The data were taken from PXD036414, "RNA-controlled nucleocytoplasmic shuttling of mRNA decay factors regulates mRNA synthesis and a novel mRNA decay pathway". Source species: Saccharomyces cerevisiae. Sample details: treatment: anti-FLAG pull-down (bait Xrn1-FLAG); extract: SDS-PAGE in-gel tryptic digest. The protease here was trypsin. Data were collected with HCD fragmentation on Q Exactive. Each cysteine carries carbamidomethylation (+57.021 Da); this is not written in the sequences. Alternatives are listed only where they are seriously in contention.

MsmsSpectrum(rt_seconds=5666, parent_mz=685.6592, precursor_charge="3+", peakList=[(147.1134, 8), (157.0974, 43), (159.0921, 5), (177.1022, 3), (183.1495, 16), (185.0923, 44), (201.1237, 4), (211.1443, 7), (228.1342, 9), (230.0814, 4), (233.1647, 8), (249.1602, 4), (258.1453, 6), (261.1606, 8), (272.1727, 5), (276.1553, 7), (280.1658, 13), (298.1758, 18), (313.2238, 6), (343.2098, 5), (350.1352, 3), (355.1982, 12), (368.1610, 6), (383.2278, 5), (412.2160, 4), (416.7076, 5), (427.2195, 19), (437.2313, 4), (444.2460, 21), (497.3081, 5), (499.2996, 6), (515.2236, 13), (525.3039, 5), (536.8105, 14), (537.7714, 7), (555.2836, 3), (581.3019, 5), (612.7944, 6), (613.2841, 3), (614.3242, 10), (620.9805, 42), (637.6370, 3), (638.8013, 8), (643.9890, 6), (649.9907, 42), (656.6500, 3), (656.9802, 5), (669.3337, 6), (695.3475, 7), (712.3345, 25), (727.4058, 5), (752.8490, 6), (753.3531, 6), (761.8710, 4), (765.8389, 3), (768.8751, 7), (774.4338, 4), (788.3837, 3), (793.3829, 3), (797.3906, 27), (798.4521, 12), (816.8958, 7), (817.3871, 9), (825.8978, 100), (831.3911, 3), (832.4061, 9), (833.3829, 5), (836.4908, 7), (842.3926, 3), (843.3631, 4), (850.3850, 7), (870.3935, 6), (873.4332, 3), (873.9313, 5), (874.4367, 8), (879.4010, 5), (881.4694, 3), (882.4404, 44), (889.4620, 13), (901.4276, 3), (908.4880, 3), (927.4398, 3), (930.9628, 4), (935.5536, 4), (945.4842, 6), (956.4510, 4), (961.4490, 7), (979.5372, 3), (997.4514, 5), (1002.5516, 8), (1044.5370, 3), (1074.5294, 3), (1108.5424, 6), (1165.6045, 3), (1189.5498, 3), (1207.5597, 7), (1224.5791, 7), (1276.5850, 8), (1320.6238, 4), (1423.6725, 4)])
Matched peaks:
147.1134,y1+ +K
276.1553,y2+ +E
765.8389,y12++
879.4010,y15++ +GGI
656.6500,y17+++ +PL
185.0923,b2+ +SP
298.1758,b3+ +L
355.1982,b4+ +G
412.2160,b5+ +G
525.3039,b6+ +I
874.4367,b9+ +FSD
258.1453,y2-H2O+
870.3935,y15-H2O++
927.4398,y16-NH3++
280.1658,b3-H2O+
157.0974,a2+
497.3081,a6+
656.9802,y17+++ 13C
Best candidate: SPLGGIFSDIEHNH[Oxidation]CVEK - outside chance; or SPLGGIFSDIEH[Oxidation]NHCVEK - outside chance
The site of the modification is ambiguous.